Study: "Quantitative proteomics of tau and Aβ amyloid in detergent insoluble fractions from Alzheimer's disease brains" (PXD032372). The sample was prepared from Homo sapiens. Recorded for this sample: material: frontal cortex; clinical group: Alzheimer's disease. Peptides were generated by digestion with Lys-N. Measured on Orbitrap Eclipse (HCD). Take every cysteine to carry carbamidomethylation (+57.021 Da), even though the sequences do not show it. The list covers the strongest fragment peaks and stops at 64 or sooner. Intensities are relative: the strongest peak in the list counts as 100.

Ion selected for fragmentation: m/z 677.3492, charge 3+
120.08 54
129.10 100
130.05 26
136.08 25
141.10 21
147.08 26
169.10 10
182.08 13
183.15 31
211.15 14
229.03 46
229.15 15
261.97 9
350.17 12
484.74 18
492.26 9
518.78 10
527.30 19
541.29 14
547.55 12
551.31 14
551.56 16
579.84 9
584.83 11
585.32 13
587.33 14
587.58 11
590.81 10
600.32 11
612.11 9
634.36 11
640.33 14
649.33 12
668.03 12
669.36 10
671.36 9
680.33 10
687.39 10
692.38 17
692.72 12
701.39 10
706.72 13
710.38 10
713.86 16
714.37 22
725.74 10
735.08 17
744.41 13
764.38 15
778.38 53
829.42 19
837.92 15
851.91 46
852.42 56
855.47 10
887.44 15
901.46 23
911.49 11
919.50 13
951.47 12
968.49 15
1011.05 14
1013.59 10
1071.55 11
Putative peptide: KSGGRTEHPFTVEEFVLP
Match confidence: 0.90
Alternative assignments: none close
Mods: none
Molecular formula: C92H140N24O28
Mass error: -0.6 ppm
Share of listed intensity explained: 25%
Bonds covered: 7 of 17
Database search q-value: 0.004
Source protein: Alpha-2-macroglobulin (A2M, P01023)
Protein positions: 210-227
Species: Homo sapiens
Assigned peaks:
120.08 54 Imm-F
129.10 100 unassigned
130.05 26 unassigned
136.08 25 unassigned
141.10 21 unassigned
147.08 26 unassigned
169.10 10 unassigned
182.08 13 unassigned
183.15 31 unassigned
211.15 14 y2-H2O
229.03 46 unassigned
229.15 15 y2
261.97 9 unassigned
350.17 12 b7-NH3²⁺
484.74 18 unassigned
492.26 9 unassigned
518.78 10 unassigned
527.30 19 unassigned
541.29 14 unassigned
547.55 12 unassigned
551.31 14 unassigned
551.56 16 unassigned
579.84 9 unassigned
584.83 11 unassigned
585.32 13 unassigned
587.33 14 b6
587.58 11 unassigned
590.81 10 unassigned
600.32 11 unassigned
612.11 9 unassigned
634.36 11 unassigned
640.33 14 b12-H2O²⁺
649.33 12 b12²⁺
668.03 12 unassigned
669.36 10 unassigned
671.36 9 parent-H2O³⁺
680.33 10 unassigned
687.39 10 unassigned
692.38 17 unassigned
692.72 12 unassigned
701.39 10 unassigned
706.72 13 unassigned
710.38 10 unassigned
713.86 16 b13²⁺
714.37 22 unassigned
725.74 10 unassigned
735.08 17 unassigned
744.41 13 unassigned
764.38 15 unassigned
778.38 53 b14²⁺
829.42 19 unassigned
837.92 15 unassigned
851.91 46 b15²⁺
852.42 56 unassigned
855.47 10 unassigned
887.44 15 unassigned
901.46 23 b16²⁺
911.49 11 unassigned
919.50 13 unassigned
951.47 12 y17²⁺
968.49 15 unassigned
1011.05 14 unassigned
1013.59 10 unassigned
1071.55 11 unassigned